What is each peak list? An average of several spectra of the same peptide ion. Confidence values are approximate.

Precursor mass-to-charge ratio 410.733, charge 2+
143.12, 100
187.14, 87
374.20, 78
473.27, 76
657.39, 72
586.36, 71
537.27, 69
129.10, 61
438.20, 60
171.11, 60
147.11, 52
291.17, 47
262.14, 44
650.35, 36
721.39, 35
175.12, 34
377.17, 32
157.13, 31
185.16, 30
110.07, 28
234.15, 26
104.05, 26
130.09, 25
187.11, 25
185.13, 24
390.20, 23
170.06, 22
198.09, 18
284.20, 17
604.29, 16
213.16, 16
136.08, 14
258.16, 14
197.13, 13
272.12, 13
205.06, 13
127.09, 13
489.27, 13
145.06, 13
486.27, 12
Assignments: [(147.11, "y1"), (234.15, "y2"), (291.17, "y3"), (438.20, "y4"), (537.27, "y5"), (650.35, "y6"), (721.39, "y7"), (171.11, "b2"), (284.20, "b3"), (129.10, "y1-H2O"), (130.09, "y1-NH3"), (374.20, "y4-CH4SO"), (473.27, "y5-CH4SO"), (586.36, "y6-CH4SO"), (657.39, "y7-CH4SO"), (143.12, "a2"), (104.05, "Imm-M")]
Peptide: VAIVM[Oxidation]GSK
How sure: confident, 99%
Modified residues: oxidation on M5
Elemental formula: C35H65N9O11S
Monoisotopic mass: 819.4524 Da
Matched intensity: 63%
Protein: N5-carboxyaminoimidazole ribonucleotide mutase (purE, P0AG18)
Protein positions: 10-17
Taxon: Escherichia coli
Order not shown by the fragments: none

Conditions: The sample material stems from Escherichia coli. Method used for fragmentation: HCD.